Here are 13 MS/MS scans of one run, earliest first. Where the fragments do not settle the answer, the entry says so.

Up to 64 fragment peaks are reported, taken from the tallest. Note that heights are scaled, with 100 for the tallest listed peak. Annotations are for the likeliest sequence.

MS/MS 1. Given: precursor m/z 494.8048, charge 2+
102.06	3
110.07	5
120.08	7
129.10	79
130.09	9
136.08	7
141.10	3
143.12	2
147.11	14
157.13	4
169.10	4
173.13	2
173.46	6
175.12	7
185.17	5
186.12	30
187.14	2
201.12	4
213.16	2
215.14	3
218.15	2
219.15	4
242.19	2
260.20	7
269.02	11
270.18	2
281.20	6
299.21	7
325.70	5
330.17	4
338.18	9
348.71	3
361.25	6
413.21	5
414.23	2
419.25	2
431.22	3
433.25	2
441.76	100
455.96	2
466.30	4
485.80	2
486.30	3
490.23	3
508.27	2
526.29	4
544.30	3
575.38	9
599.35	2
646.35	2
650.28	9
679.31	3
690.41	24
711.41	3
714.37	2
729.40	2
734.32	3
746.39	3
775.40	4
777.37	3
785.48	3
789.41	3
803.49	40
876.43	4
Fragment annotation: 147.11 [y1] | 260.20 [y2] | 361.25 [y3] | 575.38 [y5] | 690.41 [y6] | 803.49 [y7] | 466.30 [y8++] | 186.12 [b2] | 299.21 [b3] | 129.10 [y1-H2O] | 130.09 [y1-NH3] | 242.19 [y2-H2O] | 785.48 [y7-H2O] | 169.10 [b2-NH3] | 281.20 [b3-H2O] | 711.41 [b7-H2O] | 485.80 [precursor-H2O++] | 486.30 [precursor-NH3++] | 330.17 [internal IDT] | 431.22 [internal DTLT]
Assignment: GKIDTLTLK - very high

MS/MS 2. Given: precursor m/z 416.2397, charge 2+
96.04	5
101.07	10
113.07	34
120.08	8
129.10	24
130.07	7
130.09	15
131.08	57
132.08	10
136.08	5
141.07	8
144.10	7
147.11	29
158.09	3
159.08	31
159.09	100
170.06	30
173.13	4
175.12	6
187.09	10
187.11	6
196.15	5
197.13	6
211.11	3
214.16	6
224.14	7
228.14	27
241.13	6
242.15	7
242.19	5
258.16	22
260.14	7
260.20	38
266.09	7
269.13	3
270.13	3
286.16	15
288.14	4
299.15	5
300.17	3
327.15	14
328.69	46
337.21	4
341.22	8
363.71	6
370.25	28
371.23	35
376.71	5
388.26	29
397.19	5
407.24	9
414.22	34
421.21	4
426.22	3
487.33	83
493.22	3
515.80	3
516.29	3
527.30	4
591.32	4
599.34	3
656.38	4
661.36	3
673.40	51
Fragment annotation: 147.11 [y1] | 260.20 [y2] | 388.26 [y3] | 487.33 [y4] | 673.40 [y5] | 337.21 [y5++] | 159.08 [b2] | 129.10 [y1-H2O] | 130.09 [y1-NH3] | 242.19 [y2-H2O] | 370.25 [y3-H2O] | 371.23 [y3-NH3] | 656.38 [y5-NH3] | 328.69 [y5-NH3++] | 141.07 [b2-H2O] | 327.15 [b3-H2O] | 426.22 [b4-H2O] | 131.08 [a2] | 407.24 [precursor-H2O++] | 214.16 [internal QL-CO] | 228.14 [internal VQ] | 242.15 [internal QL] | 258.16 [internal WV-CO] | 260.14 [internal TW-CO] | 270.13 [internal TW-H2O] | 286.16 [internal WV] | 288.14 [internal TW] | 341.22 [internal VQL] | 414.22 [internal WVQ] | 527.30 [internal WVQL] | 101.07 [imm Q] | 159.09 [imm W]
Assignment: GTWVQLK - high

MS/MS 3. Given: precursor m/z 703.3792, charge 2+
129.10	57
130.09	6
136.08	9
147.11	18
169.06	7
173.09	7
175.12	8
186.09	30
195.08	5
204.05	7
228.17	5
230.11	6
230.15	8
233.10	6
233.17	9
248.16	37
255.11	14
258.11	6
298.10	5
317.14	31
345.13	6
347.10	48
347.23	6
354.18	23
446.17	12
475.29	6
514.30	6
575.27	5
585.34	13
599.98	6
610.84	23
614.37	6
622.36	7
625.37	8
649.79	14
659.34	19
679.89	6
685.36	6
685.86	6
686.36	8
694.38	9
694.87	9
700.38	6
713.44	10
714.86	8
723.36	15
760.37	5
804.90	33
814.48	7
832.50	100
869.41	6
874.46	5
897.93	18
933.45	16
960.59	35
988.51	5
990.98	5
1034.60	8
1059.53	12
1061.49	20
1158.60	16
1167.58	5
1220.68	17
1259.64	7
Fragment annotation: 147.11 [y1] | 248.16 [y2] | 347.23 [y3] | 475.29 [y5] | 622.36 [y6] | 832.50 [y8] | 960.59 [y9] | 1220.68 [y11] | 610.84 [y11++] | 186.09 [b2] | 347.10 [b3] | 446.17 [b4] | 1059.53 [b10] | 1158.60 [b11] | 1259.64 [b12] | 129.10 [y1-H2O] | 130.09 [y1-NH3] | 230.15 [y2-H2O] | 814.48 [y8-H2O] | 169.06 [b2-NH3] | 694.38 [precursor-H2O++] | 694.87 [precursor-NH3++] | 228.17 [internal VK] | 585.34 [internal PLFGAV]
Assignment: GQC[+58.0055]VKPLFGAVTK - high

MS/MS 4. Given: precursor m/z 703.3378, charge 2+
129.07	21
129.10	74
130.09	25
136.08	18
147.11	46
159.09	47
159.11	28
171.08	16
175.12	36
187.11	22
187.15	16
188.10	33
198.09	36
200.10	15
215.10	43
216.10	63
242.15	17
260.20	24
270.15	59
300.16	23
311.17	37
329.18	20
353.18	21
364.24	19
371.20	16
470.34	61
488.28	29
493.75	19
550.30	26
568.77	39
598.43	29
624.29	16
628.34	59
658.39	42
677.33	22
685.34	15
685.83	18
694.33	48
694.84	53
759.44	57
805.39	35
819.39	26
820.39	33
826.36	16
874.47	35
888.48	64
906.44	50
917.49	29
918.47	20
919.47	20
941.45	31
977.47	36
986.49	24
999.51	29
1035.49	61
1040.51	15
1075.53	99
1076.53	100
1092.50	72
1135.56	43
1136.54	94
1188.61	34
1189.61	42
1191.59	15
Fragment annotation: 175.12 [y1] | 677.33 [y5] | 805.39 [y6] | 906.44 [y7] | 977.47 [y8] | 1092.50 [y9] | 215.10 [b2] | 826.36 [b8-H2O] | 187.11 [a2] | 694.33 [precursor-H2O++] | 694.84 [precursor-H2O++ M+1]
Assignment: VDVDATQDLIC[+58.0055]R - high

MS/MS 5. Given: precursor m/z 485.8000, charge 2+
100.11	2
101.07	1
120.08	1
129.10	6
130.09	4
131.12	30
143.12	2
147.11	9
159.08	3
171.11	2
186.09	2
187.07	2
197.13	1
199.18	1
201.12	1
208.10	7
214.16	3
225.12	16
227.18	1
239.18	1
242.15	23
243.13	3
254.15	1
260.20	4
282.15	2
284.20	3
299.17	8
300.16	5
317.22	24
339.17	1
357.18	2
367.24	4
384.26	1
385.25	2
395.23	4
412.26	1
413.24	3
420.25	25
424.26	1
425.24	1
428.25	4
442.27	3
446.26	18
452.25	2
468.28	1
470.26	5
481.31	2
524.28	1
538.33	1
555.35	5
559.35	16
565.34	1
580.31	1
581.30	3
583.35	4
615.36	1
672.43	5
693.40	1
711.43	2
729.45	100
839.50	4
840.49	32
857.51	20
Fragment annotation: 147.11 [y1] | 260.20 [y2] | 317.22 [y3] | 446.26 [y4] | 559.35 [y5] | 672.43 [y6] | 729.45 [y7] | 857.51 [y8] | 242.15 [b2] | 299.17 [b3] | 412.26 [b4] | 129.10 [y1-H2O] | 130.09 [y1-NH3] | 428.25 [y4-H2O] | 839.50 [y8-H2O] | 840.49 [y8-NH3] | 420.25 [y8-H2O++] | 225.12 [b2-NH3] | 282.15 [b3-NH3] | 395.23 [b4-NH3] | 693.40 [b7-H2O] | 214.16 [a2] | 384.26 [a4] | 143.12 [internal GL-CO] | 159.08 [internal EG-CO] | 171.11 [internal GL] | 186.09 [internal QG] | 187.07 [internal EG] | 199.18 [internal LL-CO] | 227.18 [internal LL] | 243.13 [internal LE] | 284.20 [internal GLL] | 300.16 [internal LEG] | 413.24 [internal GLLE] | 101.07 [imm Q]
Assignment: IQGLLEGLK - very high

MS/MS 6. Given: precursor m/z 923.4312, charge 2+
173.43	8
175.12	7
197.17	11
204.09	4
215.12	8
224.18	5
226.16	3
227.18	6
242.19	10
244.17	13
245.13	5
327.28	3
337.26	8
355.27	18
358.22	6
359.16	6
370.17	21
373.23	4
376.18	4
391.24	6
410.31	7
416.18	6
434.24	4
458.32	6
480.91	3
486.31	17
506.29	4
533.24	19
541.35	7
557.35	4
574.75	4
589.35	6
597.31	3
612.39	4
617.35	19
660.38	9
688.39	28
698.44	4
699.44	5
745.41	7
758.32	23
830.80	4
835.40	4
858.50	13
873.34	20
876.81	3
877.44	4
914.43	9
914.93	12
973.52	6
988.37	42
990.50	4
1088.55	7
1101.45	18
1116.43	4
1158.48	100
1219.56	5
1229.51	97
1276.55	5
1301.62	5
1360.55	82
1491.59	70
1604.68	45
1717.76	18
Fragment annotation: 175.12 [y1] | 434.24 [y4] | 597.31 [y5] | 758.32 [y6] | 873.34 [y7] | 988.37 [y8] | 1101.45 [y9] | 1158.48 [y10] | 1229.51 [y11] | 1360.55 [y12] | 1491.59 [y13] | 1604.68 [y14] | 1717.76 [y15] | 242.19 [b2] | 355.27 [b3] | 486.31 [b4] | 617.35 [b5] | 688.39 [b6] | 745.41 [b7] | 858.50 [b8] | 973.52 [b9] | 1088.55 [b10] | 224.18 [b2-H2O] | 337.26 [b3-H2O] | 327.28 [a3] | 458.32 [a4] | 589.35 [a5] | 914.43 [precursor-H2O++] | 914.93 [precursor-NH3++] | 227.18 [internal LL] | 245.13 [internal LM] | 358.22 [internal LLM] | 376.18 [internal LMM]
Assignment: KLLMMAGIDDC[+58.0055]YTSAR - high

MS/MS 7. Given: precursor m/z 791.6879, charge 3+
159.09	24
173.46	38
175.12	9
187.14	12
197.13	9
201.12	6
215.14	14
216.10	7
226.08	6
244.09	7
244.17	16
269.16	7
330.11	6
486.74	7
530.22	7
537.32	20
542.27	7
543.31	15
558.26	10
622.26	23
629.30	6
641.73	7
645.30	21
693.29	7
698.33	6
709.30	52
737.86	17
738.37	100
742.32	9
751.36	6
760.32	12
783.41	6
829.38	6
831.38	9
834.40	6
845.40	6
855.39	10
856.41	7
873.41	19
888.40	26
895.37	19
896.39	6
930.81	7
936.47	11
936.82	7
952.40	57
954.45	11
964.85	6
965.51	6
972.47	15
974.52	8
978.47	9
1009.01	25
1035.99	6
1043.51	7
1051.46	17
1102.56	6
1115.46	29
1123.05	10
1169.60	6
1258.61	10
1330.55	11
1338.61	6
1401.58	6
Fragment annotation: 175.12 [y1] | 622.26 [y5] | 709.30 [y6] | 895.37 [y7] | 952.40 [y8] | 1115.46 [y9] | 1330.55 [y11] | 1401.58 [y12] | 215.14 [b2] | 760.32 [b7] | 873.41 [b8] | 972.47 [b9] | 1043.51 [b10] | 1258.61 [b12] | 558.26 [y5-CH4SO] | 645.30 [y6-CH4SO] | 831.38 [y7-CH4SO] | 888.40 [y8-CH4SO] | 1051.46 [y9-CH4SO] | 197.13 [b2-H2O] | 855.39 [b8-H2O] | 187.14 [a2] | 845.40 [a8] | 216.10 [internal SQ] | 330.11 [internal PC[+58.0055]A] | 542.27 [internal PC[+58.0055]ALV] | 159.09 [imm W] | 856.41 [b8-H2O M+1] | 896.39 [y7 M+1]
Assignment: LTESPC[+58.0055]ALVASQYGWSGNM[+15.9949]ER - high

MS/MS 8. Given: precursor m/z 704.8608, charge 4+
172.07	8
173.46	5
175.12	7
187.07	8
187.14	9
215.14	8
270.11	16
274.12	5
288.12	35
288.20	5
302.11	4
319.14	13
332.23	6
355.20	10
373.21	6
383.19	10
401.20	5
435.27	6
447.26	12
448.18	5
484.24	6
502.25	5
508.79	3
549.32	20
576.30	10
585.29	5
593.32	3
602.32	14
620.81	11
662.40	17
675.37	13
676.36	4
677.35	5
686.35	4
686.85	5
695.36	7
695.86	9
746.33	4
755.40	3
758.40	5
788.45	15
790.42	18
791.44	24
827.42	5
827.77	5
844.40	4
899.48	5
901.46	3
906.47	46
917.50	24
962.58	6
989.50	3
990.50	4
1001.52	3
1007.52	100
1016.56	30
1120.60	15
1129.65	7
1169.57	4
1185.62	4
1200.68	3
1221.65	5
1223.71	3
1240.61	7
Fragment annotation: none
Assignment: no peptide assigned

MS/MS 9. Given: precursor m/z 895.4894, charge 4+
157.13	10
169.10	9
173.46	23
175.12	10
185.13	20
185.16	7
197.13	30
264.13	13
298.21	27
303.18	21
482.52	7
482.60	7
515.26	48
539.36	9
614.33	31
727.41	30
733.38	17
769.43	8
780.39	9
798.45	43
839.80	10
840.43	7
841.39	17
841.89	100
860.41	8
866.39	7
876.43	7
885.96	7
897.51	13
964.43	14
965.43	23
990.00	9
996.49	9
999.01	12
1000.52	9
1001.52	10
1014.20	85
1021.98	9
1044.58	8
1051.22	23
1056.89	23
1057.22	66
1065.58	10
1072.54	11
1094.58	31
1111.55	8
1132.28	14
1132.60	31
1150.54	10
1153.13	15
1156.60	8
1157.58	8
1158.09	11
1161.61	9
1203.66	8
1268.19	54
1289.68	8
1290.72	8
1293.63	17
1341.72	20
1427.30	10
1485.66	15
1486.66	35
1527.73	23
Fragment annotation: 175.12 [y1] | 303.18 [y3] | 515.26 [y5] | 614.33 [y6] | 727.41 [y7] | 798.45 [y8] | 897.51 [y9] | 1044.58 [y10] | 1014.20 [y29+++] | 1056.89 [y30+++] | 1094.58 [y31+++] | 1132.28 [y32+++] | 185.13 [b2] | 298.21 [b3] | 539.36 [b5] | 1153.13 [b22++] | 1203.66 [b23++] | 1268.19 [b24++] | 1341.72 [b25++] | 1156.60 [y11-NH3] | 157.13 [a2] | 169.10 [internal PA] | 197.13 [internal VP] | 1057.22 [y30+++ M+1] | 1132.60 [y32+++ M+1]
Assignment: LALLQPALDRPAAASRPETYVATEFVALVPDGAR - high

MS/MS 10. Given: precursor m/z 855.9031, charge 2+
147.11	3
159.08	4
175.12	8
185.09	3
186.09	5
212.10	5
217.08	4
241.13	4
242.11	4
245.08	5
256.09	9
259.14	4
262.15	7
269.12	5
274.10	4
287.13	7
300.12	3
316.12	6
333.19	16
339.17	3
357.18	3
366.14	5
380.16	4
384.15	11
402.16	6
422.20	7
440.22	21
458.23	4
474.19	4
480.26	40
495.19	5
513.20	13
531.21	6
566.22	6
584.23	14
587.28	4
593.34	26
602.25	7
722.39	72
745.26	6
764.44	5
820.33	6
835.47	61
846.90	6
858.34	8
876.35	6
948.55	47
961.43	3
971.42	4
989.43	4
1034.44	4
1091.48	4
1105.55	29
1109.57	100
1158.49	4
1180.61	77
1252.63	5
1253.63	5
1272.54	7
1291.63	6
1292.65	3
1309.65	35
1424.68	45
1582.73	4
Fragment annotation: 175.12 [y1] | 262.15 [y2] | 333.19 [y3] | 480.26 [y4] | 593.34 [y5] | 722.39 [y6] | 835.47 [y7] | 948.55 [y8] | 1109.57 [y9] | 1180.61 [y10] | 1309.65 [y11] | 1424.68 [y12] | 186.09 [b3] | 287.13 [b4] | 402.16 [b5] | 531.21 [b6] | 602.25 [b7] | 876.35 [b9] | 989.43 [b10] | 1291.63 [y11-H2O] | 269.12 [b4-H2O] | 384.15 [b5-H2O] | 513.20 [b6-H2O] | 584.23 [b7-H2O] | 858.34 [b9-H2O] | 971.42 [b10-H2O] | 259.14 [a4] | 961.43 [a10] | 846.90 [precursor-H2O++] | 159.08 [internal GT] | 217.08 [internal TD] | 245.08 [internal DE] | 256.09 [internal GTD-H2O] | 274.10 [internal GTD] | 316.12 [internal DEA] | 1292.65 [y11-H2O M+1]
Assignment: GAGTDEAC[+58.0055]LIEIFASR - high

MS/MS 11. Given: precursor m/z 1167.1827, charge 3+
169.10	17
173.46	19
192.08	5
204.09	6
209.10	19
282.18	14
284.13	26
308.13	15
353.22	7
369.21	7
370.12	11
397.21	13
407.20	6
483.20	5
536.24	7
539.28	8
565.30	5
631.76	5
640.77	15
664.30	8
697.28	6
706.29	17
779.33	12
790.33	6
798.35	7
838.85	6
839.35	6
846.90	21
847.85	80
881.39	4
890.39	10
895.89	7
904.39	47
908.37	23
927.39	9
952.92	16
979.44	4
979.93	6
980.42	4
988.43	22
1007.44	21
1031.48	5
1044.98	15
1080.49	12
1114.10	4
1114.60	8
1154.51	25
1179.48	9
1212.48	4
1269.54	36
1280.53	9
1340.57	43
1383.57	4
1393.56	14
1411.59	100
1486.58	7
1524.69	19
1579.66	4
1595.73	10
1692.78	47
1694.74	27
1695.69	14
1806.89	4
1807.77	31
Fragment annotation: 308.13 [y2] | 407.20 [y3] | 536.24 [y4] | 664.30 [y5] | 779.33 [y6] | 908.37 [y7] | 1007.44 [y8] | 1154.51 [y9] | 1269.54 [y10] | 1340.57 [y11] | 1524.69 [y13] | 1595.73 [y14] | 1692.78 [y15] | 846.90 [y15++] | 209.10 [b2] | 370.12 [b3] | 483.20 [b4] | 798.35 [b7] | 927.39 [b8] | 1179.48 [b10] | 1280.53 [b11] | 640.77 [b11++] | 706.29 [b12++] | 1579.66 [b14] | 790.33 [b14++] | 847.85 [b15++] | 1807.77 [b16] | 904.39 [b16++] | 952.92 [b17++] | 988.43 [b18++] | 1044.98 [b19++] | 1080.49 [b20++] | 631.76 [b11-H2O++] | 1393.56 [b12-H2O] | 697.28 [b12-H2O++] | 838.85 [b15-H2O++] | 169.10 [internal PA] | 282.18 [internal LPA] | 284.13 [internal PAD] | 353.22 [internal PAIA] | 397.21 [internal PADL] | 539.28 [internal PAIAAD] | 565.30 [internal PADLPA] | 839.35 [b15-H2O++ M+1]
Assignment: AHC[+58.0055]LSEVEHDTMPADLPAIAADFVEDQEVC[+58.0055]K - high

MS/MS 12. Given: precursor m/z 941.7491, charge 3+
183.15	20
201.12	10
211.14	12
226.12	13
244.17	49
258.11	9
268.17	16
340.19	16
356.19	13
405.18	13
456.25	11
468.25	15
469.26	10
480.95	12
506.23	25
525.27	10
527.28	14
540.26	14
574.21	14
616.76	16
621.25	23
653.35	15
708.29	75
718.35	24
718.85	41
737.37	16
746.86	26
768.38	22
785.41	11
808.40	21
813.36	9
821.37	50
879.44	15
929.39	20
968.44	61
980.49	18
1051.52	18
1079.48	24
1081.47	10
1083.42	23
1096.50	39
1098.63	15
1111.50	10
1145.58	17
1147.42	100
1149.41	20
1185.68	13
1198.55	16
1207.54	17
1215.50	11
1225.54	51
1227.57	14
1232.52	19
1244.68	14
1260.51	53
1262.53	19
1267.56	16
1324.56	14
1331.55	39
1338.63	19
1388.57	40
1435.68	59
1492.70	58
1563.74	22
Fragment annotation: 244.17 [y2] | 405.18 [y3] | 506.23 [y4] | 621.25 [y5] | 708.29 [y6] | 821.37 [y7] | 968.44 [y8] | 1096.50 [y9] | 1225.54 [y10] | 1338.63 [y11] | 1435.68 [y12] | 718.35 [y12++] | 1492.70 [y13] | 746.86 [y13++] | 1563.74 [y14] | 540.26 [b5] | 653.35 [b6] | 768.38 [b7] | 929.39 [b8] | 1147.42 [b10] | 574.21 [b10++] | 1260.51 [b11] | 1331.55 [b12] | 1388.57 [b13] | 1079.48 [y9-NH3] | 1207.54 [y10-H2O] | 1083.42 [b10-CH4SO] | 1267.56 [b12-CH4SO] | 1324.56 [b13-CH4SO] | 1232.52 [a11] | 183.15 [internal PL-CO] | 201.12 [internal IS] | 211.14 [internal PL] | 226.12 [internal AGP] | 258.11 [internal EQ] | 268.17 [internal GPL] | 340.19 [internal PLE] | 468.25 [internal PLEQ]
Assignment: AIHM[+15.9949]ALDC[+58.0055]C[+58.0055]GIAGPLEQFISDTC[+58.0055]PK - high

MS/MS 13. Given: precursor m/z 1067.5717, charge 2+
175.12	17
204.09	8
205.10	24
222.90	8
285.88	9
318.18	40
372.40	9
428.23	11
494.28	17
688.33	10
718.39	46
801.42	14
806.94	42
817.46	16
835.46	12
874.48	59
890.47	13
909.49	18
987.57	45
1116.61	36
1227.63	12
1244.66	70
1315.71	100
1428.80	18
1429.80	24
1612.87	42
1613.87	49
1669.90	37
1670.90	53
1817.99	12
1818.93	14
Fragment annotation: 175.12 [y1] | 718.39 [y6] | 817.46 [y7] | 874.48 [y8] | 987.57 [y9] | 1116.61 [y10] | 1244.66 [y11] | 1315.71 [y12] | 1428.80 [y13] | 1612.87 [y15] | 806.94 [y15++] | 1669.90 [y16] | 835.46 [y16++] | 205.10 [b2] | 318.18 [b3] | 890.47 [b9] | 1227.63 [y11-NH3] | 801.42 [b8-H2O] | 1429.80 [y13 M+1] | 1613.87 [y15 M+1] | 1670.90 [y16 M+1]
Assignment: GFLFGPSLAQELGVGC[+58.0055]VLIR - high

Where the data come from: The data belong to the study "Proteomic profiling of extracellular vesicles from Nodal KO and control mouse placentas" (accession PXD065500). This one is from Mus musculus. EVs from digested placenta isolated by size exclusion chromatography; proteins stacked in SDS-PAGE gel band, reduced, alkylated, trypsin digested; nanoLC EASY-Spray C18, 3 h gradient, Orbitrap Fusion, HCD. Conditions of this sample: material: placental extracellular vesicles; time: embryonic day 10.5; extract: size exclusion chromatography EVs, gel band. Peptides were generated by digestion with trypsin. Measurements were performed with Orbitrap Fusion as the instrument.